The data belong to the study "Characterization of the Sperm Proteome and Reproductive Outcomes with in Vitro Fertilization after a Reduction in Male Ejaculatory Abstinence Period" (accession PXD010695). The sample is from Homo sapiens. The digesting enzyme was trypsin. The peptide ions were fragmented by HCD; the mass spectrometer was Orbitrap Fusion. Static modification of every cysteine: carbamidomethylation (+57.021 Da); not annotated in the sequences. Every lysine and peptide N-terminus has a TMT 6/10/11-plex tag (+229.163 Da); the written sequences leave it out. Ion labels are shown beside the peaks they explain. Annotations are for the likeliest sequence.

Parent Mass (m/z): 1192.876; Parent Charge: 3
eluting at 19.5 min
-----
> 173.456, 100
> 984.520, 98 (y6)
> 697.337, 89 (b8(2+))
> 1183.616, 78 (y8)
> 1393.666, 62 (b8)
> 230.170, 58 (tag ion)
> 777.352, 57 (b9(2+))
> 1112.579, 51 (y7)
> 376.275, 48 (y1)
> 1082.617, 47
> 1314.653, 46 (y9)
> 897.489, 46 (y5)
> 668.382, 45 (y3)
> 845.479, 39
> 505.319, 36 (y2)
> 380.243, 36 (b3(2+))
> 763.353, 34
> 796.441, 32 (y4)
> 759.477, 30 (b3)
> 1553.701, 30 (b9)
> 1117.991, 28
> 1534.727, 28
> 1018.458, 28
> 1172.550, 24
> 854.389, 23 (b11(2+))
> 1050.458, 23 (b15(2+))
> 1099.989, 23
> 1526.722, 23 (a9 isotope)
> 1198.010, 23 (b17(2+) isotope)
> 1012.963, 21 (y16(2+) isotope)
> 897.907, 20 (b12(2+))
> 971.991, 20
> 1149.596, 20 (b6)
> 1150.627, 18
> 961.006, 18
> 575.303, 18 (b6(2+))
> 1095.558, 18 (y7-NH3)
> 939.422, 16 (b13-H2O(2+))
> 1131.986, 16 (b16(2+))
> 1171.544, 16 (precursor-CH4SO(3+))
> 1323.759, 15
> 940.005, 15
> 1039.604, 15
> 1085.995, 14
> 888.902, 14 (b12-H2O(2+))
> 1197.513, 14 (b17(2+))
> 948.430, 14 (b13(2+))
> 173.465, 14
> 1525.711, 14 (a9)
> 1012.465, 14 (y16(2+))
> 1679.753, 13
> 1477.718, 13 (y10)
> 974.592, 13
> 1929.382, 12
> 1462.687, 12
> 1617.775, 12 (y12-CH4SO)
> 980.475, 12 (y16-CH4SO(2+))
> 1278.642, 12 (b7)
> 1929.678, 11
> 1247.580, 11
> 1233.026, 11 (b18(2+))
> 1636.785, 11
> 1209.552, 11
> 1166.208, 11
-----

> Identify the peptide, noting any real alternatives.
1) GKDTCEEDCPGSTM(+15.99)GYMAQSTQYEK: near certain, 99%